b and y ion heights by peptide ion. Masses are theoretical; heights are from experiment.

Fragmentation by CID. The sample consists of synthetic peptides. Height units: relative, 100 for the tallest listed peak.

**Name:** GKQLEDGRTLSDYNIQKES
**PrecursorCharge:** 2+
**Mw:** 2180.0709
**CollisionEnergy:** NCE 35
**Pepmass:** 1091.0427
314.182,1 = b3
363.187,5 = y3
427.266,1 = b4
491.246,7 = y4
493.257,3 = b9²⁺
556.309,4 = b5
593.315,6 = b11²⁺
604.330,6 = y5
671.336,17 = b6
718.373,8 = y6
727.368,7 = y12²⁺
728.357,5 = b7
732.360,2 = b13²⁺
789.381,8 = b14²⁺
845.923,11 = b15²⁺
881.436,39 = y7
884.458,5 = b8
909.953,20 = b16²⁺
934.455,7 = y16²⁺
974.000,35 = b17²⁺
985.506,100 = b9
996.463,3 = y8
1038.521,48 = b18²⁺
1098.590,5 = b10
1297.627,7 = y11
1300.649,59 = b12
1453.728,4 = y12
1463.713,10 = b13
1510.750,38 = y13
1577.755,12 = b14
1625.777,3 = y14
1690.839,23 = b15
1754.819,3 = y15
1818.898,7 = b16

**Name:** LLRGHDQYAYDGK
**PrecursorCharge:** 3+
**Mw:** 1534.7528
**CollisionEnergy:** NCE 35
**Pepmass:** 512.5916
147.113,1 = y1
160.084,1 = y3²⁺
192.142,1 = b3²⁺
204.134,17 = y2
227.175,1 = b2
277.134,1 = y5²⁺
289.182,3 = b5²⁺
319.161,1 = y3
346.696,10 = b6²⁺
358.666,1 = y6²⁺
383.277,1 = b3
410.725,21 = b7²⁺
422.695,1 = y7²⁺
440.298,1 = b4
480.209,1 = y8²⁺
482.225,4 = y4
492.257,16 = b8²⁺
527.775,14 = b9²⁺
553.262,9 = y5
577.249,8 = y10²⁺
577.357,8 = b5
609.307,5 = b10²⁺
655.300,4 = y11²⁺
666.820,100 = b11²⁺
692.384,6 = b6
695.331,4 = b12²⁺
711.842,1 = y12²⁺
716.325,12 = y6
820.442,3 = b7
844.384,3 = y7
959.411,1 = y8
983.506,1 = b8
1054.543,1 = b9
1096.469,1 = y9
1153.491,1 = y10
1217.606,1 = b10

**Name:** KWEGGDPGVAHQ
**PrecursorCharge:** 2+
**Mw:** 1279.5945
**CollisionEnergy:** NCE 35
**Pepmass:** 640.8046
284.135,5 = y2
315.182,2 = b2
337.151,2 = b6²⁺
355.172,4 = y3
362.175,1 = y7²⁺
414.188,1 = b8²⁺
419.196,1 = y9²⁺
444.224,3 = b3
454.241,3 = y4
483.717,2 = y10²⁺
499.241,2 = b10²⁺
511.262,5 = y5
558.267,9 = b5
567.770,48 = b11²⁺
576.757,22 = y11²⁺
608.315,100 = y6
673.294,44 = b6
723.342,2 = y7
770.347,2 = b7
780.363,1 = y8
827.368,1 = b8
837.385,10 = y9
926.437,6 = b9
966.428,8 = y10
997.474,9 = b10
1134.533,10 = b11
1152.507,11 = y11

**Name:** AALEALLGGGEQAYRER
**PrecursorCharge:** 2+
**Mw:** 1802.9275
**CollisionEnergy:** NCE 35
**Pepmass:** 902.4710
256.166,2 = b3
304.162,6 = y2
385.208,6 = b4
456.245,16 = b5
460.263,1 = y3
504.746,2 = y8²⁺
533.257,2 = y9²⁺
561.768,14 = y10²⁺
569.329,21 = b6
618.310,6 = y11²⁺
623.326,5 = y4
674.852,6 = y12²⁺
682.413,6 = b7
694.363,3 = y5
710.371,100 = y13²⁺
739.435,3 = b8
774.892,4 = y14²⁺
796.456,2 = b9
822.422,28 = y6
831.434,12 = y15²⁺
853.478,2 = b10
866.952,5 = y16²⁺
982.520,4 = b11
1008.486,4 = y8
1065.507,8 = y9
1110.579,1 = b12
1122.529,21 = y10
1181.616,5 = b13
1235.613,6 = y11
1344.679,1 = b14
1348.697,2 = y12
1419.734,2 = y13
1500.781,6 = b15
1629.823,21 = b16

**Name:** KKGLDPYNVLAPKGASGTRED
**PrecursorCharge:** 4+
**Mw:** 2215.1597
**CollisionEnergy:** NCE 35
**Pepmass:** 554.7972
210.098,1 = y3²⁺
214.155,2 = b4²⁺
257.197,1 = b2
263.087,1 = y2
268.153,1 = b7³⁺
271.668,2 = b5²⁺
289.132,1 = y5²⁺
306.168,1 = b8³⁺
307.486,1 = y9³⁺
314.219,1 = b3
320.195,1 = b6²⁺
332.648,1 = y6²⁺
339.191,1 = b9³⁺
368.167,1 = y7²⁺
396.678,5 = y8²⁺
400.564,1 = b11³⁺
401.211,1 = y12³⁺
401.727,15 = b7²⁺
419.188,3 = y3
427.303,3 = b4
434.233,2 = y13³⁺
458.748,9 = b8²⁺
460.725,5 = y9²⁺
472.248,7 = y14³⁺
494.621,6 = b14³⁺
508.282,46 = b9²⁺
509.252,22 = y10²⁺
518.300,3 = b15³⁺
520.236,5 = y4
542.330,22 = b5
544.770,42 = y11²⁺
547.310,5 = b16³⁺
558.953,1 = y16³⁺
564.824,6 = b10²⁺
566.318,2 = b17³⁺
577.258,4 = y5
597.295,3 = y17³⁺
600.343,7 = b11²⁺
601.312,100 = y12²⁺
634.990,3 = y18³⁺
639.382,3 = b6
650.846,26 = y13²⁺
652.034,6 = b19³⁺
653.997,3 = y19³⁺
664.290,3 = y6
696.695,4 = y20³⁺
707.868,55 = y14²⁺
712.917,4 = b13²⁺
735.327,1 = y7
741.427,1 = b14²⁺
776.946,1 = b15²⁺
789.400,2 = y15²⁺
792.348,3 = y8
802.446,7 = b7
820.462,1 = b16²⁺
837.926,5 = y16²⁺
895.439,1 = y17²⁺
899.497,1 = b18²⁺
916.489,2 = b8
920.443,1 = y9
980.492,1 = y19²⁺
1015.557,1 = b9
1017.496,1 = y10
1044.540,1 = y20²⁺
1088.533,1 = y11
1128.641,1 = b10
1199.678,1 = b11

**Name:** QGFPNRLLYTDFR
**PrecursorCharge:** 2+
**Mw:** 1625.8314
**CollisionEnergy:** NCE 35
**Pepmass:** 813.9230
322.187,60 = y2
333.156,1 = b3
407.222,2 = b7²⁺
430.208,1 = b4
437.214,1 = y3
464.250,1 = y7²⁺
538.262,2 = y4
542.301,1 = y8²⁺
544.251,1 = b5
545.296,1 = b9²⁺
647.849,1 = y10²⁺
653.333,1 = b11²⁺
700.353,2 = b6
701.325,3 = y5
721.383,22 = y11²⁺
726.867,1 = b12²⁺
749.894,3 = y12²⁺
926.521,2 = b8
927.493,3 = y7
1083.595,1 = y8
1089.584,2 = b9
1190.632,2 = b10
1197.637,1 = y9
1294.690,1 = y10
1305.659,100 = b11
1452.727,3 = b12

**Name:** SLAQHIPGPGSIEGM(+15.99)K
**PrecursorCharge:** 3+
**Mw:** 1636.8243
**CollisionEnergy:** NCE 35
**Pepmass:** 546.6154
201.123,7 = b2
269.143,1 = b5²⁺
272.160,2 = b3
294.148,1 = y2
297.152,1 = y5²⁺
325.685,2 = b6²⁺
340.668,1 = y6²⁺
351.170,4 = y3
369.179,1 = y7²⁺
374.211,2 = b7²⁺
400.219,1 = b4
402.722,2 = b8²⁺
417.705,17 = y8²⁺
446.216,2 = y9²⁺
451.248,4 = b9²⁺
479.759,25 = b10²⁺
480.212,25 = y4
494.742,40 = y10²⁺
523.275,8 = b11²⁺
537.278,11 = b5
579.817,4 = b12²⁺
593.296,5 = y5
619.814,5 = y12²⁺
644.338,7 = b13²⁺
650.362,21 = b6
672.849,1 = b14²⁺
680.328,6 = y6
683.843,5 = y13²⁺
719.361,100 = y14²⁺
737.350,7 = y7
746.367,3 = b15²⁺
747.415,1 = b7
775.903,1 = y15²⁺
804.436,12 = b8
834.403,3 = y8
891.424,3 = y9
901.489,1 = b9
958.510,1 = b10
988.477,6 = y10
1045.542,1 = b11
1101.561,1 = y11
1158.627,1 = b12

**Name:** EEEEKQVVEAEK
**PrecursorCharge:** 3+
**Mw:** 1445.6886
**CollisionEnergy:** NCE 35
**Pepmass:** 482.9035
147.113,1 = y1
238.621,2 = y4²⁺
259.092,4 = b2
276.155,1 = y2
288.155,24 = y5²⁺
323.140,1 = b5²⁺
337.690,13 = y6²⁺
347.193,12 = y3
387.169,1 = b6²⁺
401.719,3 = y7²⁺
436.703,4 = b7²⁺
465.766,24 = y8²⁺
476.235,56 = y4
517.178,1 = b4
530.288,15 = y9²⁺
550.759,1 = b9²⁺
575.304,100 = y5
586.278,4 = b10²⁺
594.809,16 = y10²⁺
645.273,3 = b5
650.799,1 = b11²⁺
659.330,1 = y11²⁺
674.372,29 = y6
773.331,1 = b6
802.430,1 = y7
872.400,1 = b7

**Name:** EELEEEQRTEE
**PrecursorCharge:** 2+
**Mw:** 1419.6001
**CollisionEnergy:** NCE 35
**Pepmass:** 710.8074
259.092,27 = b2
277.103,7 = y2
372.177,14 = b3
378.151,11 = y3
460.701,1 = y7²⁺
501.219,9 = b4
522.236,4 = b8²⁺
525.223,3 = y8²⁺
534.252,48 = y4
572.759,13 = b9²⁺
581.765,16 = y9²⁺
630.262,11 = b5
637.281,100 = b10²⁺
646.286,2 = y10²⁺
662.310,34 = y5
759.304,13 = b6
791.353,40 = y6
887.363,19 = b7
920.396,43 = y7
1043.464,21 = b8
1049.438,23 = y8
1144.512,30 = b9
1162.522,14 = y9
1273.554,9 = b10

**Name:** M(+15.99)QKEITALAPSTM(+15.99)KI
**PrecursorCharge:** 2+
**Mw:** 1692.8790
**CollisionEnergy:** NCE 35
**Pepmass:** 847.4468
260.197,1 = y2
276.101,4 = b2
382.205,1 = y7²⁺
404.196,3 = b3
407.232,3 = y3
474.265,1 = y9²⁺
508.280,3 = y4
533.239,11 = b4
550.294,1 = b10²⁺
581.331,1 = y11²⁺
595.312,2 = y5
644.334,1 = b12²⁺
646.323,11 = b5
692.365,100 = y6
709.900,12 = y13²⁺
747.371,8 = b6
763.402,53 = y7
773.929,3 = y14²⁺
781.899,2 = b14²⁺
818.408,12 = b7
876.486,16 = y8
931.492,32 = b8
947.523,12 = y9
1002.529,80 = b9
1048.571,28 = y10
1099.582,2 = b10
1161.655,15 = y11
1186.614,2 = b11
1287.661,3 = b12
1290.697,16 = y12
1418.792,6 = y13
1434.697,3 = b13

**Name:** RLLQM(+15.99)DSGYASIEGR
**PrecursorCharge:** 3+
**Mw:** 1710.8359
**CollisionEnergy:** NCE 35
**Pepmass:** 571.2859
175.119,1 = y1
181.095,1 = y3²⁺
192.142,1 = b3²⁺
232.140,11 = y2
237.637,2 = y4²⁺
256.171,1 = b4²⁺
270.192,1 = b2
281.153,4 = y5²⁺
316.672,11 = y6²⁺
329.689,2 = b5²⁺
361.183,47 = y3
383.277,5 = b3
387.202,4 = b6²⁺
398.203,10 = y7²⁺
426.714,8 = y8²⁺
430.718,31 = b7²⁺
459.229,13 = b8²⁺
470.230,5 = y9²⁺
474.267,39 = y4
511.335,9 = b4
527.744,13 = y10²⁺
540.761,67 = b9²⁺
561.299,100 = y5
576.279,6 = b10²⁺
601.261,4 = y11²⁺
619.795,58 = b11²⁺
632.336,74 = y6
658.370,8 = b5
665.291,1 = y12²⁺
676.337,25 = b12²⁺
721.833,1 = y13²⁺
740.859,46 = b13²⁺
769.369,6 = b14²⁺
773.397,5 = b6
778.375,4 = y14²⁺
795.400,8 = y7
852.421,12 = y8
860.429,8 = b7
917.451,20 = b8
939.453,1 = y9
1054.480,1 = y10
1080.514,9 = b9
1151.551,1 = b10
1201.515,1 = y11
1238.583,1 = b11

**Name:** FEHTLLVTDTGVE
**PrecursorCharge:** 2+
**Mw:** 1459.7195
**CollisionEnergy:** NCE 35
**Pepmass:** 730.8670
247.129,3 = y2
277.118,1 = b2
304.150,3 = y3
371.200,1 = b6²⁺
405.198,10 = y4
414.177,1 = b3
471.258,1 = b8²⁺
515.225,2 = b4
520.225,8 = y5
528.772,1 = b9²⁺
579.295,4 = b10²⁺
592.812,2 = y11²⁺
607.806,58 = b11²⁺
621.273,69 = y6
628.309,10 = b5
657.333,76 = y12²⁺
657.340,76 = b12²⁺
720.341,14 = y7
741.393,19 = b6
833.425,8 = y8
840.461,100 = b7
941.509,17 = b8
946.509,1 = y9
1047.557,1 = y10
1056.536,17 = b9
1157.584,13 = b10
1184.616,1 = y11
1214.605,28 = b11
1313.658,10 = y12
1313.674,10 = b12

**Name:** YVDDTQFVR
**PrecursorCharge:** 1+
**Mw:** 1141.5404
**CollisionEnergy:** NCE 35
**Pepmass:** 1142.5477
378.166,1 = b3
421.256,2 = y3
493.193,1 = b4
549.314,2 = y4
594.241,1 = b5
650.362,100 = y5
722.299,1 = b6
765.389,68 = y6
869.368,2 = b7
880.416,4 = y7
968.436,1 = b8
979.484,1 = y8

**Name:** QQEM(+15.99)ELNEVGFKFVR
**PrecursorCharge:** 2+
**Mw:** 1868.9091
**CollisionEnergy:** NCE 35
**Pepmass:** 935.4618
274.187,3 = y2
386.167,4 = b3
421.256,40 = y3
491.279,1 = y8²⁺
533.202,3 = b4
548.301,3 = y9²⁺
549.351,35 = y4
662.245,5 = b5
669.364,6 = y11²⁺
696.419,16 = y5
725.338,2 = b12²⁺
742.882,14 = y12²⁺
753.441,100 = y6
775.329,23 = b6
798.872,9 = b13²⁺
807.403,34 = y13²⁺
848.406,3 = b14²⁺
852.509,63 = y7
871.433,35 = y14²⁺
889.372,8 = b7
981.552,29 = y8
1018.415,8 = b8
1095.595,47 = y9
1117.483,9 = b9
1174.505,3 = b10
1208.679,35 = y10
1321.573,7 = b11
1337.721,16 = y11
1449.668,5 = b12
1484.757,13 = y12
1596.736,3 = b13
1613.799,12 = y13
1695.805,9 = b14
1741.858,1 = y14